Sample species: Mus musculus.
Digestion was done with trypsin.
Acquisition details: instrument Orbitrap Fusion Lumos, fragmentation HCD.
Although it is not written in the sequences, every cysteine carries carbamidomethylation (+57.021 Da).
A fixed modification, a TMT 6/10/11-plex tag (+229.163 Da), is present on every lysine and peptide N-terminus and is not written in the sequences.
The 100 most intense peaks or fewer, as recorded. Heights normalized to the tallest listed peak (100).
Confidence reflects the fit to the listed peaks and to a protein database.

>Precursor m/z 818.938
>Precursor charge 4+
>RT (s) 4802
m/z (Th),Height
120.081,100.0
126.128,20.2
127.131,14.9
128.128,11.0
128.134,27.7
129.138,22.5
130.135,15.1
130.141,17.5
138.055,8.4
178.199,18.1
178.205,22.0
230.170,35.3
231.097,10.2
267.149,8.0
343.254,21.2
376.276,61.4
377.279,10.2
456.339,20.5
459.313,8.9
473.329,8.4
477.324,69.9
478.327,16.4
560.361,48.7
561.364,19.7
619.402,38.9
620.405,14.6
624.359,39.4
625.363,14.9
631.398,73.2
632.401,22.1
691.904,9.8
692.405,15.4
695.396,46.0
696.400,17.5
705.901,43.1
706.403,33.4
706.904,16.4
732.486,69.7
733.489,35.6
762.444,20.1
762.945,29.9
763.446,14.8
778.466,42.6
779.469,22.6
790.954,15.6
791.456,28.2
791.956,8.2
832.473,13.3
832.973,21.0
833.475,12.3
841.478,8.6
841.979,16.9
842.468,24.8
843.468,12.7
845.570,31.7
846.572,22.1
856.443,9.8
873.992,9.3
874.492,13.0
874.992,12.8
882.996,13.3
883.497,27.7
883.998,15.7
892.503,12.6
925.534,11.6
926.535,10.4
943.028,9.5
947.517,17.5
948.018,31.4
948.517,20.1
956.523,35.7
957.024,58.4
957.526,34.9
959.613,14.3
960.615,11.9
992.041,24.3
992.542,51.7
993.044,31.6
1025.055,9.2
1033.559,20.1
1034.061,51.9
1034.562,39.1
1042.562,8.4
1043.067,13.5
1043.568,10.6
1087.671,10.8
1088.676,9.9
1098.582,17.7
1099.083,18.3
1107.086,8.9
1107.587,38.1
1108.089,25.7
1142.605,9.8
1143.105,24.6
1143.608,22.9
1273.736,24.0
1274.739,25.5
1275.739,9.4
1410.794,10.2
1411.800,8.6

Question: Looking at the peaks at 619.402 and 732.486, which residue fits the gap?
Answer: A gap of 113.084 fits leucine or isoleucine (L/I), residue mass 113.084.

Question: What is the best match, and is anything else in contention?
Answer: ILYLINQGEHLGTTEATEAFFAM[+15.9949]TK, 0.99

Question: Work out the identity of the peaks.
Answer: 376.28 y1; 477.32 y2; 624.36 y3; 695.40 y4; 842.47 y5; 343.25 b1; 456.34 b2; 619.40 b3; 732.49 b4; 845.57 b5; 959.61 b6; 1087.67 b7; 1273.74 b9; 1410.79 b10; 705.90 b10++; 762.44 b11++; 790.95 b12++; 841.48 b13++; 956.52 b15++; 992.04 b16++; 1042.56 b17++; 1107.09 b18++; 1142.61 b19++; 459.31 y2-H2O; 560.36 y3-CH4SO; 631.40 y4-CH4SO; 778.47 y5-CH4SO; 925.53 y6-CH4SO; 832.47 b13-H2O++; 883.00 b14-H2O++; 947.52 b15-H2O++; 948.02 b15-NH3++; 1033.56 b17-H2O++; 1034.06 b17-NH3++; 1098.58 b18-NH3++; 231.10 internal-TE; 120.08 imm. F; 230.17 cleaved tag; 126.13 reporter; 127.13 reporter; 128.13 reporter; 128.13 reporter; 129.14 reporter; 130.14 reporter; 130.14 reporter; 377.28 y1 isotope; 478.33 y2 isotope; 561.36 y3-CH4SO isotope; 620.41 b3 isotope; 625.36 y3 isotope; 632.40 y4-CH4SO isotope; 696.40 y4 isotope; 706.40 b10++ isotope; 706.90 b10++ 2nd isotope; 733.49 b4 isotope; 762.95 b11++ isotope; 763.45 b11++ 2nd isotope; 779.47 y5-CH4SO isotope; 791.46 b12++ isotope; 791.96 b12++ 2nd isotope; 832.97 b13-H2O++ isotope; 833.48 b13-H2O++ 2nd isotope; 841.98 b13++ isotope; 843.47 y5 isotope; 846.57 b5 isotope; 883.50 b14-H2O++ isotope; 884.00 b14-H2O++ 2nd isotope; 926.54 y6-CH4SO isotope; 948.52 b15-NH3++ isotope; 957.02 b15++ isotope; 957.53 b15++ 2nd isotope; 960.62 b6 isotope; 992.54 b16++ isotope; 993.04 b16++ 2nd isotope; 1034.56 b17-NH3++ isotope; 1043.07 b17++ isotope; 1043.57 b17++ 2nd isotope; 1088.68 b7 isotope; 1099.08 b18-NH3++ isotope; 1143.11 b19++ isotope; 1143.61 b19++ 2nd isotope; 1274.74 b9 isotope; 1275.74 b9 2nd isotope; 1411.80 b10 isotope